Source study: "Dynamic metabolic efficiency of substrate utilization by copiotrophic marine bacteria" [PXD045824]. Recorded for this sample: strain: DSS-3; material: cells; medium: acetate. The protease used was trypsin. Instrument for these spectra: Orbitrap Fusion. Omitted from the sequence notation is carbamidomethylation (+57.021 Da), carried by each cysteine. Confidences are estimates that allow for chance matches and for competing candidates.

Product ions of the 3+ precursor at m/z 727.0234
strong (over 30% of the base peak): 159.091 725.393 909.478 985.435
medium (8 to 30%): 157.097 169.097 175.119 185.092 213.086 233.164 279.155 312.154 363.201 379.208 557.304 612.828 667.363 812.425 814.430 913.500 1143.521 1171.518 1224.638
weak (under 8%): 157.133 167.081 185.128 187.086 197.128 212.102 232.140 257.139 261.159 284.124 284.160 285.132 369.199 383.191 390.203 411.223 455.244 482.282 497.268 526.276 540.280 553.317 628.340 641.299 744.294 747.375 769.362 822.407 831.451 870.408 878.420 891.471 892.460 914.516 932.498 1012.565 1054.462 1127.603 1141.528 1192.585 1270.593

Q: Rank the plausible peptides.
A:
* AAVHFDQTDWVPSPAPGVER 0.99

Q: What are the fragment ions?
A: int GV = 157.097; Imm-W = 159.091; int PS-H2O = 167.081; int PA = 169.097; y1 = 175.119; int PS = 185.092; int VP = 197.128; int HF-CO = 257.139; y5++ = 279.155; int VPS = 284.160; int HF = 285.132; b6-H2O++ = 312.154; y7++ = 363.201; b4 = 379.208; int PGVE = 383.191; y9++ = 455.244; b5 = 526.276; y5-NH3 = 540.280; y5 = 557.304; y6 = 628.340; b6 = 641.299; y7 = 725.393; b7 = 769.362; y8 = 812.425; b8 = 870.408; y9-H2O = 891.471; y9-NH3 = 892.460; y9 = 909.478; b9 = 985.435; a10 = 1143.521; b10 = 1171.518; b11 = 1270.593
Looks chimeric with: ASAPDVVFNALHGR, 2+, precursor 727.38. Ions: y2 = 232.140; y3 = 369.199; y4 = 482.282; y5 = 553.317; y6 = 667.363; y7 = 814.430; y8 = 913.500; y9 = 1012.565